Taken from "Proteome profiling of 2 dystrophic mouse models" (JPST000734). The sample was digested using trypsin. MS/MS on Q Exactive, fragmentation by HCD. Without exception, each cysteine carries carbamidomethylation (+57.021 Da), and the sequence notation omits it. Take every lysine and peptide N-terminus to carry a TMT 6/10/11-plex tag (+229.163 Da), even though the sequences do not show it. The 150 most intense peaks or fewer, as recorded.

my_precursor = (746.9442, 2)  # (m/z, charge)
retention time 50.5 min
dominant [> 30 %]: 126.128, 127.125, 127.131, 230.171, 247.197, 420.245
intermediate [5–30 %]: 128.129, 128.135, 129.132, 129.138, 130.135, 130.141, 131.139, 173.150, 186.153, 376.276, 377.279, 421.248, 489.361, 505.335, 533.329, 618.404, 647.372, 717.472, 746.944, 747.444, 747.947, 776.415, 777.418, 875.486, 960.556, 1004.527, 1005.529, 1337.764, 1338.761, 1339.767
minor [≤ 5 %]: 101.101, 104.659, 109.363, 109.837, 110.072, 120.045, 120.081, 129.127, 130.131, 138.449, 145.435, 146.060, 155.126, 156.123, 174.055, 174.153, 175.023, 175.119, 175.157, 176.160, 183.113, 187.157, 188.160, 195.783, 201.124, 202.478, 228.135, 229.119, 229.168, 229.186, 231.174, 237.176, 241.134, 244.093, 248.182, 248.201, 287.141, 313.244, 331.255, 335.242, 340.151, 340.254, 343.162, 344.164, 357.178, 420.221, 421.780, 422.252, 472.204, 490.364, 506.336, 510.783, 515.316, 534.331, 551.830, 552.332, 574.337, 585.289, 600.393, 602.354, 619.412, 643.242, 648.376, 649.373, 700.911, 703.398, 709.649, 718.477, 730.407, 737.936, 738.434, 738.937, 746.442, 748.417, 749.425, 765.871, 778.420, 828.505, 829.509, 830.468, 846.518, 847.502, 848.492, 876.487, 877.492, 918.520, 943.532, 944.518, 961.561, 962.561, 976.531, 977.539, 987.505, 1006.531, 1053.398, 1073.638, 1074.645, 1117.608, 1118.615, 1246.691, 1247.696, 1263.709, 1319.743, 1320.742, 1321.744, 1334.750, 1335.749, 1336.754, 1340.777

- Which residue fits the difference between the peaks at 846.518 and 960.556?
  The residue mass of asparagine (N) is 114.043, which matches the gap of 114.038.

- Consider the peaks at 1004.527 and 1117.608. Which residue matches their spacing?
  The distance between the peaks is 113.081, which fits the residue mass of leucine or isoleucine (L/I), 113.084.

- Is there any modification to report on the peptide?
  Yes; oxidation to kynurenine on W1.

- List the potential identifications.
  W[+3.9949]LNEVELK (fairly confident, 90%)

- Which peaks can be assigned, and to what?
  tag reporter 126.128
tag reporter 127.125
tag reporter 127.131
tag reporter 128.129
tag reporter 128.135
tag reporter 129.127
tag reporter 129.132
tag reporter 129.138
tag reporter 130.131
tag reporter 130.135
tag reporter 130.141
tag reporter 131.139
internal-EV-CO 201.124
internal-LN 228.135
internal-EV 229.119
tag ion 230.171
tag ion+i 231.174
internal-NE 244.093
internal-NEV 343.162
internal-NEV+i 344.164
internal-LNE 357.178
y1 376.276
y1+i 377.279
b1 420.245
b1+i 421.248
b1+2i 422.252
internal-NEVE 472.204
y2 489.361
y2+i 490.364
a2 505.335
a2+i 506.336
b2-H2O 515.316
b2 533.329
b2+i 534.331
y3-H2O 600.393
y3 618.404
y3+i 619.412
b3 647.372
b3+i 648.376
y4 717.472
y4+i 718.477
p-H2O²⁺ 737.936
p-NH3²⁺ 738.434
p-NH3²⁺+i 738.937
p²⁺ 746.944
p²⁺+i 747.444
p²⁺+2i 747.947
a4 748.417
a4+i 749.425
b4 776.415
b4+i 777.418
b4+2i 778.420
y5-H2O 828.505
y5-H2O+i 829.509
y5 846.518
b5 875.486
b5+i 876.487
b5+2i 877.492
y6-NH3 943.532
y6 960.556
y6+i 961.561
y6+2i 962.561
a6 976.531
a6+i 977.539
b6-NH3 987.505
b6 1004.527
b6+i 1005.529
b6+2i 1006.531
y7 1073.638
y7+i 1074.645
b7 1117.608
b7+i 1118.615

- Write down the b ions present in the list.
  b1, b2, b3, b4, b5, b6 and b7.

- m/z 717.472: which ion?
  Peak at m/z 717.472, assigned y4: the last 4 residues (VELK), charge 1+.